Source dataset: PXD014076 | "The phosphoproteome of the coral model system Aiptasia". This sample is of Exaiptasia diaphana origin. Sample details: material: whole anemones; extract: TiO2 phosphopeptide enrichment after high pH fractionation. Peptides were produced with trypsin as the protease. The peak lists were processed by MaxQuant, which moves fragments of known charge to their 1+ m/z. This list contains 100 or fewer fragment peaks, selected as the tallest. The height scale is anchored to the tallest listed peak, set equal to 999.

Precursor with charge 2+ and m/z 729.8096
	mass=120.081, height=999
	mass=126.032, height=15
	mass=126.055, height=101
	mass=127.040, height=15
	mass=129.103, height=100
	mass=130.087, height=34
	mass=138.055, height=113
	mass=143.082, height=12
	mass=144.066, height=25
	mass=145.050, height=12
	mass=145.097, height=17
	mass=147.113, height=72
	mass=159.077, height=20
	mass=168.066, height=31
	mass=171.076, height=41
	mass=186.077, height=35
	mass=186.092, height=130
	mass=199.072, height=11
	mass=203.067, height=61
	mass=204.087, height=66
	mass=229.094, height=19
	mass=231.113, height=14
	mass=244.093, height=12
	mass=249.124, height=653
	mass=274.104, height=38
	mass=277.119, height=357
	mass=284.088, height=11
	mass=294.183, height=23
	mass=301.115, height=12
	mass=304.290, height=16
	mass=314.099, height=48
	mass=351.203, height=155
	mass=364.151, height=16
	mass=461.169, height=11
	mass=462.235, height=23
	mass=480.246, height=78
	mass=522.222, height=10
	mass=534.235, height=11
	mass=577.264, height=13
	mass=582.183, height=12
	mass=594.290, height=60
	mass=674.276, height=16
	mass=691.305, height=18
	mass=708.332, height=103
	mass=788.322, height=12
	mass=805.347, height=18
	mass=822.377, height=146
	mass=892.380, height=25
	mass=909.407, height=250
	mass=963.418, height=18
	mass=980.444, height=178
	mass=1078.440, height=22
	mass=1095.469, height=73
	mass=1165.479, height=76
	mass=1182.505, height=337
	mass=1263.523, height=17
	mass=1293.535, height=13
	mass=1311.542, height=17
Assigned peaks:
147.113: y1 +K
294.183: y2 +F
351.203: y3 +G
480.246: y4 +E
594.290: y5 +N
708.332: y6 +N
822.377: y7 +N
909.407: y8 +S
980.444: y9 +A
1095.469: y10 +D
1182.505: y11 +S
1311.542: y12 +E
277.119: b2 +FE
364.151: b3 +S
129.103: y1-H2O
130.087: y1-NH3
462.235: y4-H2O
577.264: y5-NH3
691.305: y6-NH3
805.347: y7-NH3
892.380: y8-NH3
963.418: y9-NH3
1078.440: y10-NH3
1165.479: y11-NH3
1293.535: y12-H2O
461.169: b4-H2O
249.124: a2
159.077: internal-AS
203.067: internal-SD
229.094: internal-NN
244.093: internal-NE
274.104: internal-SDA
301.115: internal-NEG
120.081: imm. F
Putative peptide: FESDASNNNEGFK
Est. probability: 0.99
Precursor error: -0.9 ppm | Matched intensity: 84% | Backbone bonds with an ion: 12 of 12 | Source protein: CUB and zona pellucida-like domain-containing protein 1 (A0A913YRR3) | Protein's organism: Exaiptasia diaphana | Measured neutral mass: 1457.605 Da